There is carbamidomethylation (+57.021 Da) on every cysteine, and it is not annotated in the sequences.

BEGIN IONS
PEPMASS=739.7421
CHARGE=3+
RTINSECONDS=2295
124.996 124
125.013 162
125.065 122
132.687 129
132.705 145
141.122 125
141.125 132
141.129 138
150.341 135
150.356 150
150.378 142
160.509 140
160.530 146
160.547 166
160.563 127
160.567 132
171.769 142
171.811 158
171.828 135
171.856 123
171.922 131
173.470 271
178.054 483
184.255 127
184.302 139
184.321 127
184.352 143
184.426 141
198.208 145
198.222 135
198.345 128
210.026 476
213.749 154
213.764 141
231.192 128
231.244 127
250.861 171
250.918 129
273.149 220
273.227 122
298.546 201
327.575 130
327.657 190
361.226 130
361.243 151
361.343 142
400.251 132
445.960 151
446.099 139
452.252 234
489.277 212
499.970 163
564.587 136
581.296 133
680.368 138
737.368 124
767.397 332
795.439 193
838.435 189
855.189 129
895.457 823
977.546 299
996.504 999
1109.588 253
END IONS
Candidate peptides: {"VNGPISQVVTLITGASVETGFK": "90%"}
Mods: none
Elemental formula: C99H165N25O32
Bonds covered: 9 of 21
Measured neutral mass: 2216.204 Da
Order not shown by the fragments: V1-V8, V9-L11, T19-K22
Interpreted peaks:
452.252	y_4
581.296	y_5
680.368	y_6
767.397	y_7
795.439	b_8
838.435	y_8
895.457	y_9
977.546	b_10-H2O
996.504	y_10
1109.588	y_11

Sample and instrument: Origin (species): Candidatus Kuenenia stuttgartensis. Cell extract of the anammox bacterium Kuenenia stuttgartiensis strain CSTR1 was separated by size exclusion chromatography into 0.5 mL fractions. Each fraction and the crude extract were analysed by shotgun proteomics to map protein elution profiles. Sample details: run type: fraction series; strain: CSTR1; material: cell extract; extract: size exclusion fraction F18 (0.5 mL); fraction: F18. Proteins were cut into peptides with trypsin. Run on Orbitrap Fusion, fragmented with HCD.